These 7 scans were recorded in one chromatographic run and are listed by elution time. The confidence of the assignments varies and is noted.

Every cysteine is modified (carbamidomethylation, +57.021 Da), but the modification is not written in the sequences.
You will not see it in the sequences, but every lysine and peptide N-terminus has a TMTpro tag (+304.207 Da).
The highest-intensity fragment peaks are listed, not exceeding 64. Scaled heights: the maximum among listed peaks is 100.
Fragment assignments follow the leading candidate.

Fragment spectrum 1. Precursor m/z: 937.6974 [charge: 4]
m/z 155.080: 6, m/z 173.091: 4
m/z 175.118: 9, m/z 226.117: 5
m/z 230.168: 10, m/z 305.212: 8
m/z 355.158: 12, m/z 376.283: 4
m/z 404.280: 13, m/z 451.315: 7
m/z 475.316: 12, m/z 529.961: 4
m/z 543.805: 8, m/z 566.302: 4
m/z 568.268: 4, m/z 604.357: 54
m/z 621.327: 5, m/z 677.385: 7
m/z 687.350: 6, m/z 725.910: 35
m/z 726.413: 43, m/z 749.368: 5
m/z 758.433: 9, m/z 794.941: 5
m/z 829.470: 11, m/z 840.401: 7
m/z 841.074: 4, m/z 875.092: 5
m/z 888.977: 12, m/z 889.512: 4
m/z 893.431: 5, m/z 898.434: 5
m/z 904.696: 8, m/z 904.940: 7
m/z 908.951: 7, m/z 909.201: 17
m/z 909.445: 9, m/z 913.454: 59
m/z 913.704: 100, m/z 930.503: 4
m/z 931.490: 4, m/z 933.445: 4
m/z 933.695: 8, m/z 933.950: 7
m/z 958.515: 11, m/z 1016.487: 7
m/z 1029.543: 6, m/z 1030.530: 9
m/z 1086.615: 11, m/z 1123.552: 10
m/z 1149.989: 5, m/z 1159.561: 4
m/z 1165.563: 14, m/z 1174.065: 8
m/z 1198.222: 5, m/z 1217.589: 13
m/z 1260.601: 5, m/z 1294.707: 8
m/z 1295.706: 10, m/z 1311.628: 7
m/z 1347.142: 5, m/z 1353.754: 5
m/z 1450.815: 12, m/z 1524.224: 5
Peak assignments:
y1 +R	175.12
y6	1086.62
y6++	543.81
y9 +PAV	1353.75
y9++	677.39
y10 +P	1450.82
y10++	725.91
y11+++ +H	529.96
b1 +V	404.28
b2 +A	475.32
b3 +E	604.36
b5 +PG	758.43
b6 +A	829.47
b7 +E	958.52
b8 +A	1029.54
y13-NH3++	933.95
y21-H3PO4++	1260.60
a1	376.28
precursor-NH3++++	933.45
int PGA	226.12
int AEPG	355.16
tag ion	305.21
y10++ isotope	726.41
precursor-NH3++++ isotope	933.70
Ranked matches:
#1 VAEPGAEATSSTGEESGS[+79.9663]EHPPAVPMHNKR	20%
#2 VAEPGAEATS[+79.9663]STGEESGSEHPPAVPMHNKR	20%
#3 VAEPGAEATSS[+79.9663]TGEESGSEHPPAVPMHNKR	20%
#4 VAEPGAEATSSTGEES[+79.9663]GSEHPPAVPMHNKR	20%
Too few site-determining ions to place the modification firmly.

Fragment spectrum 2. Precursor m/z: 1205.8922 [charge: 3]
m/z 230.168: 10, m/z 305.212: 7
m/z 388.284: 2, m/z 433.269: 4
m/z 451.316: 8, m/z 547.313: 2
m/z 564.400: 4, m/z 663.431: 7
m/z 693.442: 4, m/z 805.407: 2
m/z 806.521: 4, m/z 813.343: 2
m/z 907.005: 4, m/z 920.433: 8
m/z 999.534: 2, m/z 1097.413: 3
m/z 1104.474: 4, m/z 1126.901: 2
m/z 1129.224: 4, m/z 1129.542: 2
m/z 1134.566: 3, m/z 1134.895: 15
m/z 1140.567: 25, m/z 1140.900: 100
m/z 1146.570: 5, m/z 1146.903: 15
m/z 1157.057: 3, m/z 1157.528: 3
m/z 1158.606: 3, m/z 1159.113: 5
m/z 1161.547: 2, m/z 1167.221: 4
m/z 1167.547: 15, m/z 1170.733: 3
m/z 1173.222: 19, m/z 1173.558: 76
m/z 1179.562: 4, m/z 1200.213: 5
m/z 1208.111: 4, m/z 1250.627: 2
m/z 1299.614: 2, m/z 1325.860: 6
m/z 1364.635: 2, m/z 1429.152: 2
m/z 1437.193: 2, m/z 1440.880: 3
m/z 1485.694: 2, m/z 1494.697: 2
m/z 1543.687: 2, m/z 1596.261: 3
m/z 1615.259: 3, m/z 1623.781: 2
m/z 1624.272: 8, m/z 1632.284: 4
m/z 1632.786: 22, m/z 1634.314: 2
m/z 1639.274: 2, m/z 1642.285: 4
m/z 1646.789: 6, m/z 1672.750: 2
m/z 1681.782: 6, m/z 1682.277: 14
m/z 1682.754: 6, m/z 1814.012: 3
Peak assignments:
y1 +K	451.32
y2 +L	564.40
y3 +E	693.44
y4 +I	806.52
y6 +SK	1325.86
y6++	663.43
y7 +D	1440.88
y10++ +NEE	907.01
y13++ +YS[+79.9663]D	1129.54
b1 +Q	433.27
b2 +N	547.31
b5 +GSN	805.41
b6 +D	920.43
y14-H3PO4++	1158.61
y16-H3PO4++	1299.61
b8-H3PO4	1104.47
precursor-H3PO4+++	1173.22
precursor-NH3+++	1200.21
tag ion	305.21
y14-H3PO4++ isotope	1159.11
precursor-H3PO4+++ isotope	1173.56
Ranked matches:
#1 QNGSNDS[+79.9663]DRYS[+79.9663]DNEEDSKIELK	85%
#2 QNGSNDS[+79.9663]DRY[+79.9663]SDNEEDSKIELK	10%
Too few site-determining ions to place the modification firmly.

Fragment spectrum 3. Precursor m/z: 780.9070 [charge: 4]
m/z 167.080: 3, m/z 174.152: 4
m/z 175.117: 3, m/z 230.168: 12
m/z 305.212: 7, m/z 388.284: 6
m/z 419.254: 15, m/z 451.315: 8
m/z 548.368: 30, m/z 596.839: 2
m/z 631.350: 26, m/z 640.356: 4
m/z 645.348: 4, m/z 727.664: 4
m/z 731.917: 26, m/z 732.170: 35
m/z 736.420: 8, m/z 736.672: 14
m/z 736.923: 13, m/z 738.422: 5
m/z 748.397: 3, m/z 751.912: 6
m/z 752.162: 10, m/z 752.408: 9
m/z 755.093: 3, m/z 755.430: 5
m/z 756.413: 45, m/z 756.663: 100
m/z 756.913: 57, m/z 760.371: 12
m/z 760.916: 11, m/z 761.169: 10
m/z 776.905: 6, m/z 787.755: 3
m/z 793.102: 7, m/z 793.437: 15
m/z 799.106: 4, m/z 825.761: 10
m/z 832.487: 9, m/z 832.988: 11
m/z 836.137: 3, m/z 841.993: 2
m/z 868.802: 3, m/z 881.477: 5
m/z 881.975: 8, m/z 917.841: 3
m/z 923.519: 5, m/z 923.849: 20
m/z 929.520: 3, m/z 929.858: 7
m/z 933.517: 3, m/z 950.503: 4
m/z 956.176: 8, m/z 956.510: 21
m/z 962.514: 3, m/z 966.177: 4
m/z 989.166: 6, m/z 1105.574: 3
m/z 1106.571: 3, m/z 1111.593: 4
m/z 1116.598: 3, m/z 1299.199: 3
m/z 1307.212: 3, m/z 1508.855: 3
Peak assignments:
y1 +K	451.32
y2 +P	548.37
y13++	881.48
y15+++ +KS[+79.9663]	787.76
b1 +N	419.25
b3 +PE	645.35
b4 +D	760.37
b5++ +K	596.84
y13-H3PO4++	832.49
b6-H3PO4++	631.35
precursor-H3PO4++++	756.41
tag ion	305.21
precursor-H3PO4++++ isotope	756.66
precursor-H3PO4++++ 2nd isotope	756.91
y13-H3PO4++ isotope	832.99
y13++ isotope	881.98
Ranked matches:
#1 NPEDKS[+79.9663]PQLSLS[+79.9663]PRPASPK	35%
#2 NPEDKS[+79.9663]PQLSLSPRPAS[+79.9663]PK	35%
#3 NPEDKS[+79.9663]PQLS[+79.9663]LSPRPASPK	20%
Too few site-determining ions to place the modification firmly.

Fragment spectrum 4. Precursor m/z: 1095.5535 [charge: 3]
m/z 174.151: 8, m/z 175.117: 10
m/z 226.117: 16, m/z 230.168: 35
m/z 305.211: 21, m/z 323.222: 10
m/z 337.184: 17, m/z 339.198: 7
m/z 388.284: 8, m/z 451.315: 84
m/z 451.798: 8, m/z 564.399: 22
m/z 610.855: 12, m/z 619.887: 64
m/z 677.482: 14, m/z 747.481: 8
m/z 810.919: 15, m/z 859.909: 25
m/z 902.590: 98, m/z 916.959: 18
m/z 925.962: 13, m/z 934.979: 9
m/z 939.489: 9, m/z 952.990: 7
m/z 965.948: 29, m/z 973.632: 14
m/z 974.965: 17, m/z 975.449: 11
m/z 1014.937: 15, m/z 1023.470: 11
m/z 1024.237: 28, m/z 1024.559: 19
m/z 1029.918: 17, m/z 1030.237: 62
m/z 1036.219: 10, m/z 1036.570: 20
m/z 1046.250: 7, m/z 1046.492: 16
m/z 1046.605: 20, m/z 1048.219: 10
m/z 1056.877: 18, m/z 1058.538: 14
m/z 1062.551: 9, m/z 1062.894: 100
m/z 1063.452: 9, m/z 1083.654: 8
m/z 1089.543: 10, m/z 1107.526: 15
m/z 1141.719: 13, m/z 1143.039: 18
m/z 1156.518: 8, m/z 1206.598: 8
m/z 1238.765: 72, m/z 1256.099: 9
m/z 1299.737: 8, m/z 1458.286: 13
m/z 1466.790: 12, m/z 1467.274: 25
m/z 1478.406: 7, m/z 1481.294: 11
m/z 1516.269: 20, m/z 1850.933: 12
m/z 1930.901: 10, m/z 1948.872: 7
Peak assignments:
y1 +K	451.32
y2 +I	564.40
y3 +L	677.48
y5 +PQ	902.59
y5++	451.80
y6 +A	973.63
y8 +PA	1141.72
y9 +P	1238.77
y9++	619.89
b14++	1156.52
b5-H3PO4++	610.86
b9-H3PO4++	859.91
b11-H2O++	1014.94
b12-H3PO4++	1023.47
b12-H2O++	1063.45
b14-H3PO4++	1107.53
b15-H3PO4++	1143.04
precursor-H3PO4+++	1062.89
precursor-H2O+++	1089.54
int PQ	226.12
int PPAA	337.18
int PQL	339.20
tag ion	305.21
Ranked matches:
#1 KRES[+79.9663]ESES[+79.9663]DETPPAAPQLIK	55%
#2 KRES[+79.9663]ES[+79.9663]ESDETPPAAPQLIK	30%
Too few site-determining ions to place the modification firmly.

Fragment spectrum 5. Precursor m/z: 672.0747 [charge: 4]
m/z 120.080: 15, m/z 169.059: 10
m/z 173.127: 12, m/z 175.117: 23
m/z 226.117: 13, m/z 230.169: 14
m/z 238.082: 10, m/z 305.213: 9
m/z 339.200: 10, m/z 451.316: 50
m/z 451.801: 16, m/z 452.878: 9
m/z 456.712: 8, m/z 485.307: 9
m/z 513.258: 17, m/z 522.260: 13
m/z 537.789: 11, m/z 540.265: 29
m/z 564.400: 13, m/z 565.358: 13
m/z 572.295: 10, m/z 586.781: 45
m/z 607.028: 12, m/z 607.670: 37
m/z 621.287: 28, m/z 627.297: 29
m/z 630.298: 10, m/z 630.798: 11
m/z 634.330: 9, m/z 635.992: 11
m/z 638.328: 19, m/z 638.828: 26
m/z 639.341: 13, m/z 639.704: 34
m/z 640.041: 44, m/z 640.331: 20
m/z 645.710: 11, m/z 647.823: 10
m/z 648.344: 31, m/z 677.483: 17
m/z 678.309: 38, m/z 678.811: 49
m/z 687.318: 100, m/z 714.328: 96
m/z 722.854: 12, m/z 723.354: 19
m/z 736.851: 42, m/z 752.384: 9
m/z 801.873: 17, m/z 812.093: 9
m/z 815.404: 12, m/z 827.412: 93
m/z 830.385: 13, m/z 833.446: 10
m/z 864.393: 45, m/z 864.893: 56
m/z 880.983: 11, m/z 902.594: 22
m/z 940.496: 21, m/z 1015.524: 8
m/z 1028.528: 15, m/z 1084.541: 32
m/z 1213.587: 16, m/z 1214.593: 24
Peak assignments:
y1 +R	175.12
y4 +PHM	540.27
y5 +S	627.30
y6 +S	714.33
y7 +I	827.41
y8 +I	940.50
y10 +GS	1084.54
y11 +E	1213.59
b7++	522.26
b8++ +E	586.78
b9++ +S	630.30
b10++ +N	687.32
b11++ +V	736.85
y12-H2O++	647.82
b6-H2O++	456.71
b7-H2O++	513.26
b8-H3PO4++	537.79
b9-H2O++	621.29
b10-H3PO4++	638.33
b10-H2O++	678.31
b12-H3PO4++	752.38
b14-H2O++	864.39
tag ion	305.21
b9++ isotope	630.80
b10-H3PO4++ isotope	638.83
b10-H2O++ isotope	678.81
b14-H2O++ isotope	864.89
Ranked matches:
#1 RSS[+79.9663]AGSLESNVEGSIISSPHMR	35%
#2 RS[+79.9663]SAGSLESNVEGSIISSPHMR	35%
#3 RSSAGS[+79.9663]LESNVEGSIISSPHMR	25%
Too few site-determining ions to place the modification firmly.

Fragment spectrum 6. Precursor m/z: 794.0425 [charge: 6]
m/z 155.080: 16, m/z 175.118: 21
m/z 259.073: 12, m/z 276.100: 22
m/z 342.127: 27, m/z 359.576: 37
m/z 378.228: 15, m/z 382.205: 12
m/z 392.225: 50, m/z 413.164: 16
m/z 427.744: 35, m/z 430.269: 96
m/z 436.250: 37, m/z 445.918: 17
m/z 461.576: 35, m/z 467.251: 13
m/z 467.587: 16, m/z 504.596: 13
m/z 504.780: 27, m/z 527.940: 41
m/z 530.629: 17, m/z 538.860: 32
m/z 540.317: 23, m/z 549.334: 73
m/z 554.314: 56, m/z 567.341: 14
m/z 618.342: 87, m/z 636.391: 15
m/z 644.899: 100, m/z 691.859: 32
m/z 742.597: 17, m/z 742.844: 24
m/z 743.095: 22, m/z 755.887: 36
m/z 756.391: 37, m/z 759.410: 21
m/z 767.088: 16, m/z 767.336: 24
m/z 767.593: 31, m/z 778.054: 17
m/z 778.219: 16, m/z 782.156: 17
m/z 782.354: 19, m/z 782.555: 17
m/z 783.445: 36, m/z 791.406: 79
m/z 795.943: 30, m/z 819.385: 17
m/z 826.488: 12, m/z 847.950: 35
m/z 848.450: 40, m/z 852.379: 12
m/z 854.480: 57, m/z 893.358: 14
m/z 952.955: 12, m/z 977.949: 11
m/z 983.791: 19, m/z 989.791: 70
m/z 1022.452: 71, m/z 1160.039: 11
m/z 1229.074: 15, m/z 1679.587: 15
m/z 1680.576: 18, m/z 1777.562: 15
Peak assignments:
y1 +R	175.12
y6++	538.86
y6+++	359.58
y8++ +PD	644.90
y8+++	430.27
y11+++ +GED	530.63
y24+++	1022.45
b1 +M	436.25
b2 +L	549.33
b4 +PH	783.45
b4++	392.23
b5 +A	854.48
b5++	427.74
b7++ +PG	504.78
b8++ +V	554.31
b9++ +Q	618.34
b10++ +M[+15.9949]	691.86
b11++ +Q	755.89
b12++ +A	791.41
b13++ +I	847.95
y8-NH3++	636.39
y18-H3PO4++	1160.04
a5	826.49
int PG	155.08
int QM[+15.9949]	276.10
int PED	342.13
int PGVQ	382.21
int PEDA	413.16
b11++ isotope	756.39
b13++ isotope	848.45
Ranked matches:
#1 MLPHAPGVQM[+15.9949]QAIPEDAVHEDS[+79.9663]GDEDGEDPDKRISIR	90%
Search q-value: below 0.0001

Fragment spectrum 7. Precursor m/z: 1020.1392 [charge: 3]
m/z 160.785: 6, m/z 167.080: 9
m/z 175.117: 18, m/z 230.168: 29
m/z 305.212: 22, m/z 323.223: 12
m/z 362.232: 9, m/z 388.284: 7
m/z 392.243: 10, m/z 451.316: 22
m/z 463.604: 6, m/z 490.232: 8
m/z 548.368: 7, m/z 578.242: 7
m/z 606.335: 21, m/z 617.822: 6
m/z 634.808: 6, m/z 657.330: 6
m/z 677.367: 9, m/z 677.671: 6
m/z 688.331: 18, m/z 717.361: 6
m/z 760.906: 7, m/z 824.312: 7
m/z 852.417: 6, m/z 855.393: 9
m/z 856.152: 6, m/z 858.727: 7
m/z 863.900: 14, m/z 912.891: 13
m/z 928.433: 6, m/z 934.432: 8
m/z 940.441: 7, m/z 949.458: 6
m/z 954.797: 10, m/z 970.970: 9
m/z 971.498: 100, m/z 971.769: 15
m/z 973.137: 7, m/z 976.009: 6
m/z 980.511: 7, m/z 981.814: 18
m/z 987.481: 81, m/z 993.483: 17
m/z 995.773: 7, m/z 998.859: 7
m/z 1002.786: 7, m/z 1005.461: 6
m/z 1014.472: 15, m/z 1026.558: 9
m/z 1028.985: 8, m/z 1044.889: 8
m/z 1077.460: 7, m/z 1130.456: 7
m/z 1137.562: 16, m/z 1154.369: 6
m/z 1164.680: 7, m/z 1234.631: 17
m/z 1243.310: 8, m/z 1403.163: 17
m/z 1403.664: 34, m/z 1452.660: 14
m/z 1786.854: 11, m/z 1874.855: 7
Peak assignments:
y1 +R	175.12
y5	490.23
y7 +PT	688.33
y11++	578.24
y18++	912.89
y21++ +DLT	1077.46
b1 +S	392.24
b3 +VD	606.34
b4 +A	677.37
b9	1234.63
y18-H3PO4++	863.90
y20-H3PO4++	970.97
precursor-H3PO4+++	987.48
precursor-NH3+++	1014.47
tag ion	305.21
Ranked matches:
#1 SVDALDDLTPPSTAESGSRS[+79.9663]PTSNGGR	70%
#2 SVDALDDLTPPSTAESGS[+79.9663]RSPTSNGGR	10%
Too few site-determining ions to place the modification firmly.

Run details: Organisms in this study: Homo sapiens and Bos taurus. Conditions of this sample: strain: Expi293; material: cell line tryptic peptides; treatment: pooled quench conditions; extract: phosphopeptide enriched (Zr IMAC); pooled channels: Tris, hydroxylamine, methylamine quench. Proteins were subjected to digestion with trypsin. Tandem mass spectra were obtained on Orbitrap Ascend by means of HCD fragmentation.